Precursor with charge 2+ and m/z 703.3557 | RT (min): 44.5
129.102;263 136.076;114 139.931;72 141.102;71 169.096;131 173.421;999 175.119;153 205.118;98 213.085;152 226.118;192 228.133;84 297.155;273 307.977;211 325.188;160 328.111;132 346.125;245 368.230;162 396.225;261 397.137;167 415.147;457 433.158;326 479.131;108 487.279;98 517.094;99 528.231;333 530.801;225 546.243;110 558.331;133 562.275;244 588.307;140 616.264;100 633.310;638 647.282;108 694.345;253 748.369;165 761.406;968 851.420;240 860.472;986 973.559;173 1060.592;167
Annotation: 175.12 (y1); 213.09 (b2-H2O); 328.11 (b3-H2O); 346.13 (b3); 415.15 (b4-H2O); 433.16 (b4); 487.28 (y8++); 528.23 (b5-H2O); 530.80 (y9++); 546.24 (b5); 562.28 (y4); 588.31 (y10++); 633.31 (y5); 694.35 (precursor-H2O++); 761.41 (y6); 860.47 (y7); 973.56 (y8); 1060.59 (y9)
Proposed peptide: [Acetyl]-STDSIVKASNWR - 99%
Formula: C60H96N18O21
Monoisotopic mass: 1404.6997 Da
Mass error: -2.1 ppm
Share of listed intensity explained: 58%
Bonds covered: 8 of 11
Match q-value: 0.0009
Stretches of unproven order: S1-T2, S9-W11

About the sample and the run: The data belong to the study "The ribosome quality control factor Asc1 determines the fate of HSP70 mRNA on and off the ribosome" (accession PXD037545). The analysed material came from Saccharomyces cerevisiae. The study asks how the ribosome quality control factor Asc1 controls the fate of HSP70 mRNA, and which proteins interact with Asc1. FLAG-tagged Asc1 was immunoprecipitated from yeast grown under heat shock or basal conditions and the co-purifying proteins were identified by LC-MS/MS. Only one heat-shock immunoprecipitation run is in this dataset. Sample conditions: strain: BY4741; material: cell lysate; genotype: Asc1-3xFLAG tagged; treatment: heat shock 42°C; time: 1 h; medium: YPD; extract: anti-FLAG immunoprecipitation. Protease for the digest: trypsin. MS used: Orbitrap Fusion.